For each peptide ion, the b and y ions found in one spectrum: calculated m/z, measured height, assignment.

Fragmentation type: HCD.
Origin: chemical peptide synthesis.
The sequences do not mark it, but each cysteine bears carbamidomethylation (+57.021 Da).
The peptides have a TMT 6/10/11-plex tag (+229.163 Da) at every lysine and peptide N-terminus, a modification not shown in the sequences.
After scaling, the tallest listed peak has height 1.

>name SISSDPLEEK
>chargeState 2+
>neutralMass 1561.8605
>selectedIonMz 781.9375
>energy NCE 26
317.202	0.07 [b1+],
376.276	0.11 [y1+],
430.286	0.11 [b2+],
505.318	0.10 [y2+],
517.318	0.03 [b3+],
604.350	0.02 [b4+],
634.361	0.02 [y3+],
719.377	1.00 [b5+],
844.498	0.98 [y5+],
959.525	0.04 [y6+],
1046.557	0.06 [y7+],
1058.557	0.06 [b8+],
1133.589	0.07 [y8+],
1187.599	0.05 [b9+],
1246.673	0.04 [y9+]

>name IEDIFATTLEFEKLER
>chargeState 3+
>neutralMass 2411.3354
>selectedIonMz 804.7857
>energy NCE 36
175.119	0.61 [y1+],
304.162	0.06 [y2+],
343.254	0.30 [b1+],
387.755	0.27 [y4++],
417.246	0.06 [y3+],
452.277	0.06 [y5++],
472.297	0.21 [b2+],
525.811	0.42 [y6++],
587.324	1.00 [b3+],
590.332	0.09 [y7++],
646.874	0.12 [y8++],
697.398	0.09 [y9++],
700.408	0.76 [b4+],
747.922	0.18 [y10++],
774.503	0.12 [y4+],
783.440	0.18 [y11++],
847.476	0.55 [b5+],
856.975	0.21 [y12++],
903.546	0.12 [y5+],
913.517	0.48 [y13++],
918.513	0.42 [b6+],
971.030	0.18 [y14++],
998.556	0.15 [b13++],
1019.561	0.15 [b7+],
1035.552	0.36 [y15++],
1050.615	0.30 [y6+],
1055.098	0.09 [b14++],
1119.619	0.55 [b15++],
1120.609	0.36 [b8+],
1179.657	0.33 [y7+],
1233.693	0.06 [b9+],
1292.741	0.24 [y8+],
1362.735	0.12 [b10+],
1393.789	0.21 [y9+],
1494.837	0.18 [y10+],
1565.874	0.18 [y11+],
1638.846	0.03 [b12+],
1712.942	0.12 [y12+]

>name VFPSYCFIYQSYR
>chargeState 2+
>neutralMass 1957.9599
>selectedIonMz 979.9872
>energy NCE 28
175.119	0.14 [y1+],
329.239	0.98 [b1+],
338.182	0.03 [y2+],
425.214	0.04 [y3+],
476.307	1.00 [b2+],
553.273	0.05 [y4+],
573.360	0.03 [b3+],
660.392	0.05 [b4+],
716.336	0.06 [y5+],
742.337	0.07 [y11++],
815.872	0.21 [y12++],
823.455	0.05 [b5+],
829.420	0.03 [y6+],
976.489	0.05 [y7+],
983.486	0.04 [b6+],
1130.554	0.07 [b7+],
1136.519	0.05 [y8+],
1243.638	0.07 [b8+],
1386.615	0.03 [y10+],
1406.702	0.04 [b9+],
1483.667	0.32 [y11+],
1630.736	0.13 [y12+]

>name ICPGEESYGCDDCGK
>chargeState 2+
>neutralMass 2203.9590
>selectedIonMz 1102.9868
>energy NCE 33
343.254	0.77 [b1+],
376.276	0.16 [y1+],
433.297	0.22 [y2+],
503.285	0.96 [b2+],
593.328	1.00 [y3+],
657.359	0.06 [b4+],
708.355	0.55 [y4+],
786.402	0.20 [b5+],
823.382	0.12 [y5+],
851.848	0.14 [y13++],
915.444	0.22 [b6+],
931.863	0.15 [y14++],
983.412	0.08 [y6+],
1002.476	0.12 [b7+],
1040.434	0.29 [y7+],
1165.540	0.07 [b8+],
1203.497	0.10 [y8+],
1222.561	0.03 [b9+],
1290.529	0.18 [y9+],
1382.592	0.03 [b10+],
1419.572	0.08 [y10+],
1497.619	0.11 [b11+],
1612.646	0.11 [b12+],
1702.689	0.13 [y13+],
1862.719	0.04 [y14+]

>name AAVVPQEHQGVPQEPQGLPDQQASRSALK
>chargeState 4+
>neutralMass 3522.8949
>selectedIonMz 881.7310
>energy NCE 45
301.207	0.10 [b1+],
372.244	0.31 [b2+],
376.276	0.11 [y1+],
471.313	0.71 [b3+],
489.360	0.04 [y2+],
531.301	0.11 [b8++],
560.397	0.03 [y3+],
570.381	1.00 [b4+],
595.330	0.09 [b9++],
609.362	0.10 [y9++],
623.841	0.11 [b10++],
647.429	0.08 [y4+],
673.375	0.02 [b11++],
715.402	0.06 [y11++],
795.493	0.11 [b6+],
800.454	0.02 [y13++],
864.484	0.02 [y14++],
890.562	0.01 [y6+],
913.010	0.06 [y15++],
924.535	0.23 [b7+],
961.599	0.02 [y7+],
1061.594	0.05 [b8+],
1089.658	0.02 [y8+],
1090.087	0.01 [y18++],
1217.716	0.09 [y9+],
1332.743	0.01 [y10+],
1429.796	0.10 [y11+],
1599.902	0.02 [y13+],
1825.013	0.01 [y15+]

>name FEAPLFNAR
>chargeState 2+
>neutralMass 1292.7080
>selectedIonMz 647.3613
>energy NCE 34
175.119	0.78 [y1+],
246.156	0.16 [y2+],
360.199	0.08 [y3+],
377.239	0.50 [b1+],
506.281	0.89 [b2+],
577.318	1.00 [b3+],
620.352	0.03 [y5+],
674.371	0.12 [b4+],
717.404	0.49 [y6+],
787.455	0.77 [b5+],
788.441	0.99 [y7+],
917.484	0.34 [y8+],
934.524	0.22 [b6+],
1048.567	0.16 [b7+]